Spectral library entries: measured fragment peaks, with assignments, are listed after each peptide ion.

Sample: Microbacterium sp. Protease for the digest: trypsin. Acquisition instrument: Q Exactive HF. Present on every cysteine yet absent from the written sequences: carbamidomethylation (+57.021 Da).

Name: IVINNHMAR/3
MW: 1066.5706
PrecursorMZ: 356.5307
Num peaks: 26
84.082 3
86.097 100 L/I immonium
92.376 2
107.547 2
110.072 8 H immonium
115.087 2
129.103 12
136.076 2
175.120 11 y1
185.165 35 a2
211.108 2
213.027 2
213.047 3
213.160 6 b2
228.135 2 IN internal
246.156 6 y2
302.582 5
363.162 2 y6-NH3^2
371.674 3 y6^2
377.197 6 y3
428.217 6 y7^2
514.258 10 y4
628.300 9 y5
725.319 3 y6-NH3
742.343 21 y6
753.306 6
Match probability: 0.99